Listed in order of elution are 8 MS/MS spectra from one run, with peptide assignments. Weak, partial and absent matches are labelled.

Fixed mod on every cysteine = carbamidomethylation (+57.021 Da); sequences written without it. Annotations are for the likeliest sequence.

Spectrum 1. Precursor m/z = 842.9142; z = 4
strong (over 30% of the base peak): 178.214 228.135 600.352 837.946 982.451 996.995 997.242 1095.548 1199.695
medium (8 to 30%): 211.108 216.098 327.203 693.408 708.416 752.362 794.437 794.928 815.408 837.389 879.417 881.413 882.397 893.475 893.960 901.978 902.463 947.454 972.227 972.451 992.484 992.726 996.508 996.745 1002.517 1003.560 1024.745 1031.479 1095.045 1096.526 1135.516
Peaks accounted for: 1003.560 y9 | 1199.695 y11 +PV | 600.352 y11++ | 693.408 y13++ +SV | 794.437 y15++ +SD | 837.946 y16++ +S | 901.978 y17++ +Q | 1031.479 b9 | 893.475 y17-NH3++ | 882.397 b16-NH3++
First choice: ESPCTKSQISSCSLQSSDSVPVGLCKGSLIR picked at isotope +1
Confidence in the match: 0.60

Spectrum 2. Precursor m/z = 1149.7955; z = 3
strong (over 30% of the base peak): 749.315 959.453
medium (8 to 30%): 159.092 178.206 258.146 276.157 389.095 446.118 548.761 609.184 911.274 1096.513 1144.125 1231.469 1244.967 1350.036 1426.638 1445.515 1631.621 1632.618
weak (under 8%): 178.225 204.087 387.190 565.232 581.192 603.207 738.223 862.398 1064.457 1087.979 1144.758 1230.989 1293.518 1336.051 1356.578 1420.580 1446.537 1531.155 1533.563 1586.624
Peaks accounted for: 276.157 y2 +EK | 565.232 y4 +CE | 749.315 y6 +PS | 862.398 y7 +L | 959.453 y8 +P | 1096.513 y9 +H | 548.761 y9++ | 1426.638 y12 +SGW | 389.095 b3 +CN(-nh3)M | 446.118 b4 +G | 609.184 b5 +Y | 738.223 b6 +E | 1445.515 b12 | 1631.621 b14 +SV | 1244.967 b21++ | 1350.036 b23++ +PL | 1586.624 b27++ | 258.146 y2-H2O | 387.190 y3-H2O | 1144.125 precursor-NH3+++ | 603.207 int(PSCEE) | 159.092 imm W | 1632.618 b14 M+1
First choice: CN(-nh3)MGYEYSERGDSVCTESGWHPLPSCEEK
Confidence in the match: 0.70

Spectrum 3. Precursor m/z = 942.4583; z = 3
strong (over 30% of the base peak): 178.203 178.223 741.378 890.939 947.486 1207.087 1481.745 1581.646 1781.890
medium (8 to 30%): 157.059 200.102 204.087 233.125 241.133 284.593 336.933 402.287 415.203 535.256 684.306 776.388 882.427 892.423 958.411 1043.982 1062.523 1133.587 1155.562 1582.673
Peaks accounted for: 535.256 y4 | 776.388 y7 +GAL | 1481.745 y13 | 741.378 y13++ | 890.939 y15++ +PW(ox) | 947.486 y16++ +L | 1062.523 y18++ +TE | 1155.562 y19++ +W | 882.427 y15-NH3++ | 684.306 b7-H2O
First choice: SGAQATWTELPW(ox)PHEKVDGALCVEK
Confidence in the match: 0.35
Alternative assignments: SGAQATWTELP(ox)WPHEKVDGALCVEK (0.05)
The peaks do not settle the modification site.

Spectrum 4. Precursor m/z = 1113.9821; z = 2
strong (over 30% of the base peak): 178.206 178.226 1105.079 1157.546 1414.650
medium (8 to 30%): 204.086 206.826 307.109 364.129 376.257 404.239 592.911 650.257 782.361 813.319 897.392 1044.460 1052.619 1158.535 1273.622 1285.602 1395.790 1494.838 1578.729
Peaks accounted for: 307.109 y2 +CQ | 364.129 y3 +G | 650.257 y6 +GTQ | 813.319 y7 +Y | 782.361 b7 | 897.392 b8 +D | 1044.460 b9 +F | 1157.546 b10 +L | 1285.602 b11 +Q | 1414.650 b12 +E
First choice: AACTQLHDFLQEYGTQGCQ
Confidence in the match: 0.99
Chemical formula: C93H139N27O33S2
Theoretical neutral mass: 2225.9470 Da
Cleavages seen: 9 of 18
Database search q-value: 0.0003

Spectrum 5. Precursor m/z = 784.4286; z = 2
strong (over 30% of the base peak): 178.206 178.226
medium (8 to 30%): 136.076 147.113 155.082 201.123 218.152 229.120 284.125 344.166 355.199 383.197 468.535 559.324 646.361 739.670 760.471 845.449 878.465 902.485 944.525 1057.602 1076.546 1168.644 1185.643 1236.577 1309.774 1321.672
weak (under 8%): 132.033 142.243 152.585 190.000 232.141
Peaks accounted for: 147.113 y1 +K | 559.324 y4 +PW(ox)L | 646.361 y5 +S | 845.449 y7 +AQ | 944.525 y8 +V | 1057.602 y9 +L | 1185.643 y10 +Q | 155.082 b2 +GP | 284.125 b3 +E | 383.197 b4 +V | 1168.644 y10-NH3 | 355.199 a4
First choice: GPEVQLVAQSPW(ox)LK
Confidence in the match: 0.65
Alternative assignments: GPEVQLVAQSP(ox)WLK (0.10)
The peaks do not settle the modification site.

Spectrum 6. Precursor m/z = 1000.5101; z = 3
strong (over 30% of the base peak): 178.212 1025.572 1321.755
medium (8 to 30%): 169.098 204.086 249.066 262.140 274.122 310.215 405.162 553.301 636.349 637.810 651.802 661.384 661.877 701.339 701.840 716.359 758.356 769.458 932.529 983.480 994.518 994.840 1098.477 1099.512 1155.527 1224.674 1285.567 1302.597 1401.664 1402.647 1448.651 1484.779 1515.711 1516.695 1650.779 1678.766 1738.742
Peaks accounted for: 262.140 y2 +DK | 553.301 y4 +YK | 716.359 y5 +Y | 1025.572 y8 +PVL | 1321.755 y11 +PAK | 661.384 y11++ | 405.162 b3 +CPF | 983.480 b8 | 1155.527 b10 +N(deam)G | 1302.597 b11 +F | 651.802 b11++ | 1401.664 b12 +V | 701.339 b12++ | 1515.711 b13 +N | 758.356 b13++ | 1678.766 b14 +Y | 1285.567 b11-NH3 | 1650.779 a14 | 994.518 precursor-H2O+++ | 994.840 precursor-NH3+++ | 169.098 int(PA) | 310.215 int(PVL) | 701.840 b12++ M+1
First choice: CPFPLRPDN(deam)GFVNYPAKPVLYYKDK
Confidence in the match: 0.85
Chemical formula: C142H207N33O37S
Theoretical neutral mass: 2998.5051 Da
Cleavages seen: 11 of 24
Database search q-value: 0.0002

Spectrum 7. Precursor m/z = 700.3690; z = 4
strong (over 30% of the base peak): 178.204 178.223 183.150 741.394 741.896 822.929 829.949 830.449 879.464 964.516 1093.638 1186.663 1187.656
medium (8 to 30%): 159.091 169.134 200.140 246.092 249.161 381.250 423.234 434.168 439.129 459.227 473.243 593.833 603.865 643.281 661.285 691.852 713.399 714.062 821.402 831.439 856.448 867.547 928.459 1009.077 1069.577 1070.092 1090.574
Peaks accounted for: 867.547 y7 | 1093.638 y9 +PE | 603.865 y10++ +L | 741.394 y12++ +CD | 822.929 y13++ +Y | 879.464 y14++ +L | 964.516 y16++ +GL | 1069.577 y18++ +PI | 713.399 y18+++ | 434.168 b4 | 661.285 b6 +NI | 928.459 b9 +PIG | 643.281 b6-H2O | 381.250 int(IPIG) | 439.129 int(YCD) | 159.091 imm W | 741.896 y12++ M+1
First choice: SAGW(diox)NIPIGLLYCDLPEPRKPLEK
Confidence in the match: 0.35

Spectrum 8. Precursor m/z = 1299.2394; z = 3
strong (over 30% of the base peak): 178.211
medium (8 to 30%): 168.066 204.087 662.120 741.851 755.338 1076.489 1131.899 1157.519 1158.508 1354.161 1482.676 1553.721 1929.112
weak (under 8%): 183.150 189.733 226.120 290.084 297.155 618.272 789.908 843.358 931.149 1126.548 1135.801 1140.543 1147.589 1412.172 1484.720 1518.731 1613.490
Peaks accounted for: 618.272 y6 | 755.338 y7 +H | 1157.519 y11 | 1482.676 y14 +PDL | 741.851 y14++ | 1553.721 y15 +A | 1076.489 y21++ | 297.155 int(PQA)
First choice: GDQDAEACEVNPLACLPQAAACAPDLPAFSHGGFSHN picked at isotope +1
Confidence in the match: 0.60

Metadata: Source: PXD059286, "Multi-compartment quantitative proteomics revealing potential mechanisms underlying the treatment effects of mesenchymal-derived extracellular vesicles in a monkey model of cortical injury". Sample: Macaca mulatta. Aged female rhesus monkeys received a cortical injury to the hand area of primary motor cortex and were given intravenous vehicle (PBS) or mesenchymal stromal cell-derived extracellular vesicles; brain tissue, CSF and plasma proteomes were profiled over time. These runs are depleted plasma collected 14 days after injury, before the second infusion, from six monkeys. Sample details: material: depleted plasma; health: cortical injury of primary motor cortex; time: 14 days after injury (before second infusion). Digestion of the proteins employed trypsin. Acquired on Orbitrap Fusion Lumos with HCD.